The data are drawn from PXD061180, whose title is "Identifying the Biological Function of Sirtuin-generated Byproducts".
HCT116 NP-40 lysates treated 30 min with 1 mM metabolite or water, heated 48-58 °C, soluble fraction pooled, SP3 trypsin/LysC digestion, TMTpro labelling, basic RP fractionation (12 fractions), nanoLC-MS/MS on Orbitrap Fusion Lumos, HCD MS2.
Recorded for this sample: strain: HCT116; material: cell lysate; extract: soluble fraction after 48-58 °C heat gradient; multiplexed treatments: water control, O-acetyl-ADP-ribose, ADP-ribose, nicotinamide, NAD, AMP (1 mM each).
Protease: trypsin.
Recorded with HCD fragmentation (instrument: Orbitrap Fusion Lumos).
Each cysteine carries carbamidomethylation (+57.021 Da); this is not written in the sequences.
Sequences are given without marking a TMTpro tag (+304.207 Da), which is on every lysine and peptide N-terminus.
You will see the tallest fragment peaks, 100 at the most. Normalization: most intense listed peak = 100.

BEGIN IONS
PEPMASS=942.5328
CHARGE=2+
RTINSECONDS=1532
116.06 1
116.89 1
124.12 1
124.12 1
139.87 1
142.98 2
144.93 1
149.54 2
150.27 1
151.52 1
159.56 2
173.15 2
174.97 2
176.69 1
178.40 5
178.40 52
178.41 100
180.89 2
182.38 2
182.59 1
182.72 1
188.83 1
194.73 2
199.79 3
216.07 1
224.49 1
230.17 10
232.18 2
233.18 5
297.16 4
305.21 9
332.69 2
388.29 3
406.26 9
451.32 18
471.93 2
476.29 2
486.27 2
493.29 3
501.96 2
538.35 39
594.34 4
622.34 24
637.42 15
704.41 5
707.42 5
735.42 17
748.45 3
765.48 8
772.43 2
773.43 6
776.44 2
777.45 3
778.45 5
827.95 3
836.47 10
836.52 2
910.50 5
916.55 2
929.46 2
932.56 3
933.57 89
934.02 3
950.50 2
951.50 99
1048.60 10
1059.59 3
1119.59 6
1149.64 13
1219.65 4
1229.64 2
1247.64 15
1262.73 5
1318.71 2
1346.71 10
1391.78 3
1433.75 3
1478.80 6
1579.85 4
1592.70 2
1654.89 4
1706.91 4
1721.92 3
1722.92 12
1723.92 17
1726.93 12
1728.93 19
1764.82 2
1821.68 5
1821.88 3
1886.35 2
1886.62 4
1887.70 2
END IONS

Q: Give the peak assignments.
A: 297.16 [internal PAQ], 305.21 [intact tag], 406.26 [b1], 451.32 [y1], 493.29 [b2], 538.35 [y2], 594.34 [a3], 622.34 [b3], 637.42 [y3], 707.42 [a4], 735.42 [b4], 748.45 [y4-NH3], 765.48 [y4], 836.47 [b5], 836.52 [y5], 916.55 [y6-NH3], 933.57 [y6], 934.02 [prec-NH3²⁺], 951.50 [b6], 1048.60 [y7], 1119.59 [b8], 1149.64 [y8], 1219.65 [a9], 1229.64 [b9-H2O], 1247.64 [b9], 1262.73 [y9], 1318.71 [a10], 1346.71 [b10], 1391.78 [y10], 1433.75 [b11], 1478.80 [y11]

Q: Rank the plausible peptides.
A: TSEITDPAQVSK (99%)

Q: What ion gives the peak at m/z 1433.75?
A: The ion b11 gives the peak at m/z 1433.75; it corresponds to the first 11 residues (TSEITDPAQVS), charge 1+.

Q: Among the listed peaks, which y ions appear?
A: y1, y2, y3, y4, y5, y6, y7, y8, y9, y10 and y11.